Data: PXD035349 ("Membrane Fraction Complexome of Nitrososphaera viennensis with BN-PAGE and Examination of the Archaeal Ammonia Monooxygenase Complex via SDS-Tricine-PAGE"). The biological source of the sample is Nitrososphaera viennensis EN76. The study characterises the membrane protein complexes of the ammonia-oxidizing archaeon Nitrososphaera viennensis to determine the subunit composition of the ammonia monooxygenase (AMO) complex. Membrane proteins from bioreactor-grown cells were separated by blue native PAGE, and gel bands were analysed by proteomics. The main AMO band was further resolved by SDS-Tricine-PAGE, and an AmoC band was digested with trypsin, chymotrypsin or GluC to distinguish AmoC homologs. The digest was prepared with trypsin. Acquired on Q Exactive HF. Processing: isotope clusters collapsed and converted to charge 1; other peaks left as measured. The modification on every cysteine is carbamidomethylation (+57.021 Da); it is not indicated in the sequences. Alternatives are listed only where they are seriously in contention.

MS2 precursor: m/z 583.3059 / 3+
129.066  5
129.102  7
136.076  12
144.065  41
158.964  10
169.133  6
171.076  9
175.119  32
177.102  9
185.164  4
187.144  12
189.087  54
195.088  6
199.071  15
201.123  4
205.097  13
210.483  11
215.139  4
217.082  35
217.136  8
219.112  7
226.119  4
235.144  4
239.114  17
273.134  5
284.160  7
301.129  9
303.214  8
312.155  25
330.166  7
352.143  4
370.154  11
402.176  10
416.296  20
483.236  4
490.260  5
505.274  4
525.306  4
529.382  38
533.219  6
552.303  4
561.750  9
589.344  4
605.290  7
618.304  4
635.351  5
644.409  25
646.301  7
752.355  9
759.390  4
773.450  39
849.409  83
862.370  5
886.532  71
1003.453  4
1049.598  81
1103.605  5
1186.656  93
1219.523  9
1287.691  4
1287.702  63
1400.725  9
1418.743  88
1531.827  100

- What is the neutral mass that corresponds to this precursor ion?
  That works out to 1746.896 Da: (m/z − 1.00728) × 3.

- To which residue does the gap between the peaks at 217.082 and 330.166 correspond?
  Peak-to-peak difference 113.084; matches leucine or isoleucine (L/I), residue mass 113.084.

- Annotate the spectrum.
  y12 1531.827, y9 1186.656, y11 1418.743, y8 1049.598, y7 886.532, y10 1287.702, a2 189.087, y6 773.450, y4 529.382, b2 217.082, y1 175.119, y5 644.409, b3-H2O 312.155, y3 416.296, TH internal 239.114, b2-H2O 199.071, immonium Y 136.076, TL-CO internal 187.144, MTH internal 370.154, THY internal 402.176, HY internal 301.129, y11-H2O 1400.725, b10 1219.523, y2 303.214, b3 330.166, MTHY internal 533.219, y10-H2O^2 635.351, b7 862.370, HY-CO internal 273.134, LMTH internal 483.236, y8^2 525.306, TL internal 215.139, MTH-H2O internal 352.143

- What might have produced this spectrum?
  DTLMTHYLEDILKR, high, 99%